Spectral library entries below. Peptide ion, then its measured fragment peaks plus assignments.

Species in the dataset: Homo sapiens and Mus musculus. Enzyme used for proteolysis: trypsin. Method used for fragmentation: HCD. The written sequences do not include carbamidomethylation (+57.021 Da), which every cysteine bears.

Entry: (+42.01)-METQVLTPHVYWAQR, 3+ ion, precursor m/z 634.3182
110.071 = 37 "imm H"
120.081 = 36
129.066 = 16
129.103 = 42
130.086 = 15
133.370 = 9
136.075 = 14 "imm Y"
143.118 = 13
146.063 = 58 "a1"
147.113 = 14
173.128 = 25
174.041 = 13
174.058 = 67 "b1"
175.120 = 22 "y1"
185.091 = 10
185.166 = 14 "int. VL-CO"
187.144 = 13
195.077 = 17
199.108 = 15 "int. TP"
200.139 = 11 "int. QV-CO"
201.123 = 16
203.103 = 12
209.139 = 13 "int. HV-CO"
213.087 = 18
213.159 = 15 "int. VL"
228.134 = 12 "int. QV"
230.114 = 29 "int. TQ"
235.119 = 32 "int. PH"
237.133 = 16 "int. HV"
303.101 = 29 "b2"
323.136 = 17
329.182 = 16 "int. TQV"
341.143 = 19
386.139 = 13 "b3-H2O"
403.885 = 10
404.149 = 18 "b3"
480.246 = 85 "y7 2+"
493.933 = 11
514.194 = 19 "b4-H2O"
528.773 = 92 "y8 2+"
560.296 = 16 "y4"
561.290 = 14
570.292 = 14 "y9-H2O 2+"
579.295 = 36 "y9 2+"
612.379 = 27
625.301 = 9
685.371 = 32 "y11 2+"
723.355 = 70 "y5"
740.382 = 11
740.894 = 32 "y12-NH3 2+"
741.383 = 17
800.421 = 12
822.430 = 58 "y6"
856.470 = 10
959.486 = 26 "y7"
997.505 = 10
1056.535 = 100 "y8"
1157.573 = 32 "y9"
1158.593 = 21
1270.674 = 23 "y10"
Assignment confidence: 99%

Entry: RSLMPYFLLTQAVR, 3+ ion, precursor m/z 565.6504
110.071 = 21
120.081 = 100 "imm F"
129.102 = 34
130.086 = 15
136.075 = 81 "imm Y"
141.102 = 10
143.119 = 7 "int. AV-CO"
147.113 = 25
157.134 = 16
159.091 = 8
167.117 = 12
169.097 = 16
169.134 = 17
171.113 = 9 "int. AV"
173.129 = 19 "int. SL-CO"
175.119 = 18 "y1"
181.133 = 18
183.114 = 10 "int. SL-H2O"
183.149 = 36
185.129 = 9
187.145 = 14
199.181 = 10
201.124 = 15 "int. SL"
211.145 = 18
227.102 = 7
233.092 = 9
234.146 = 14
251.148 = 7
291.167 = 7
293.161 = 10 "b5 2+"
345.225 = 7 "y3"
389.215 = 7
473.282 = 12 "y4"
488.266 = 39 "b4"
504.769 = 8 "b8 2+"
517.273 = 7
529.282 = 8
574.330 = 63 "y5"
587.321 = 13
587.833 = 9
644.371 = 14
687.417 = 52 "y6"
692.371 = 8
707.891 = 12
720.388 = 15 "a6"
727.349 = 7
748.383 = 64 "b6"
756.402 = 8
764.916 = 19
765.427 = 12
782.481 = 8 "y7-H2O"
800.504 = 30 "y7"
801.490 = 8
807.403 = 14
841.390 = 17
867.457 = 19 "a7"
895.446 = 58 "b7"
920.487 = 39
929.536 = 11
947.563 = 8 "y8"
954.467 = 9
980.529 = 17
1008.540 = 22 "b8"
1033.570 = 13
Assignment confidence: 99%

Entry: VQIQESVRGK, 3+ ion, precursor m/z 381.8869
116.524 = 4
117.102 = 41
120.082 = 4
129.066 = 7
129.103 = 10 "y1-H2O"
130.086 = 4 "y1-NH3"
131.118 = 17
147.113 = 6 "y1"
175.118 = 5
183.149 = 7
185.165 = 13
194.081 = 12
195.080 = 4
196.146 = 6
197.128 = 40
200.139 = 6 "a2"
204.134 = 9 "y2"
208.098 = 4
211.109 = 19 "b2-NH3"
211.144 = 5
214.155 = 35 "int. QI-CO"
218.672 = 4
224.140 = 5
225.123 = 9
228.135 = 40 "b2"
241.081 = 9
242.151 = 22 "int. QI"
258.107 = 8 "int. QE"
266.185 = 5
329.185 = 5 "y6-H2O 2+"
338.191 = 5 "y6 2+"
342.862 = 13
353.182 = 10
360.236 = 10 "y3"
384.205 = 8
384.709 = 10
386.218 = 5
393.217 = 37 "y7-H2O 2+"
393.709 = 58 "y7-NH3 2+"
402.222 = 18 "y7 2+"
418.240 = 5
441.245 = 14
458.763 = 32 "y8 2+"
459.300 = 4 "y4"
481.252 = 6
503.257 = 6
505.271 = 7
505.769 = 9
513.786 = 41 "y9-H2O 2+"
514.282 = 59 "y9-NH3 2+"
546.336 = 51 "y5"
550.268 = 5
552.293 = 7
657.373 = 7 "y6-H2O"
658.347 = 9 "y6-NH3"
664.341 = 13
675.377 = 100 "y6"
768.403 = 5
785.434 = 5 "y7-H2O"
786.405 = 26 "y7-NH3"
803.434 = 72 "y7"
899.450 = 4
1036.560 = 5
Assignment confidence: 99%

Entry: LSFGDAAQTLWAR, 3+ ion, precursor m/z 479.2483
110.071 = 10
120.081 = 100 "imm F"
129.066 = 6
129.102 = 12
130.065 = 12
130.086 = 5
131.118 = 5
136.075 = 8
141.102 = 5
143.118 = 5
147.113 = 10
155.082 = 4
159.091 = 37 "imm W"
169.097 = 6
173.092 = 4
173.128 = 21 "a2"
175.119 = 24 "y1"
184.074 = 5
185.165 = 5
187.144 = 9 "int. TL-CO"
191.118 = 12
201.123 = 17 "b2"
207.112 = 18 "int. SF-CO"
215.139 = 4 "int. TL"
235.108 = 8 "int. SF"
242.150 = 6
244.092 = 7 "int. GDA"
246.156 = 10 "y2"
262.149 = 4
267.150 = 4
299.170 = 7
315.129 = 4 "int. GDAA"
320.124 = 10 "int. FGD"
375.234 = 12
378.709 = 7 "y6-H2O 2+"
407.157 = 4 "int. SFGD"
409.207 = 4
432.235 = 41 "y3"
460.182 = 6
488.319 = 5
506.241 = 4
545.320 = 21 "y4"
569.804 = 8
575.357 = 4
591.275 = 8 "b6"
593.278 = 6
609.319 = 8
631.338 = 4
632.285 = 4
643.336 = 5
644.320 = 4
646.367 = 34 "y5"
650.290 = 12
662.319 = 4 "b7"
756.415 = 17 "y6-H2O"
757.404 = 13 "y6-NH3"
774.425 = 12 "y6"
791.420 = 4
827.451 = 14 "y7-H2O"
845.459 = 6 "y7"
862.461 = 4
898.486 = 6 "y8-H2O"
1070.526 = 7
1088.541 = 6 "y10"
Assignment confidence: 99%

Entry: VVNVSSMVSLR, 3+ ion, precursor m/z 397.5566
110.071 = 7
116.070 = 3
120.081 = 27
129.102 = 5
130.087 = 2
136.075 = 8
141.103 = 4
143.082 = 5
147.113 = 5
158.092 = 8 "y1-NH3"
169.097 = 8 "int. VS-H2O"
171.149 = 33 "a2"
173.128 = 13 "int. SL-CO"
175.119 = 36 "y1"
176.106 = 3
177.109 = 3
183.150 = 3
186.123 = 36 "int. VN-CO"
187.108 = 4 "int. VS"
191.084 = 7
192.634 = 4
197.092 = 3
199.144 = 19 "b2"
201.124 = 9 "int. SL"
203.121 = 7
214.118 = 35 "int. VN"
221.129 = 5
237.656 = 5 "y4 2+"
241.141 = 6
256.129 = 4
268.165 = 3
271.178 = 7 "y2-NH3"
283.141 = 6 "int. NVS-H2O"
288.203 = 12 "y2"
301.151 = 3 "int. NVS"
313.187 = 40 "b3"
352.161 = 3
355.200 = 5
358.210 = 6 "y3-NH3"
370.174 = 3
375.235 = 100 "y3"
382.211 = 6
384.261 = 10 "a4"
412.255 = 12 "b4"
456.294 = 3 "y4-H2O"
457.281 = 3 "y4-NH3"
469.240 = 6
474.303 = 87 "y4"
499.287 = 2 "b5"
543.323 = 7
544.327 = 14
550.297 = 5
551.285 = 3
568.308 = 6 "b6-H2O"
586.317 = 4 "b6"
605.344 = 18 "y5"
644.371 = 3
645.374 = 8
692.375 = 20 "y6"
743.389 = 8
761.401 = 3 "y7-H2O"
779.408 = 24 "y7"
878.485 = 3
888.458 = 4
Assignment confidence: 99%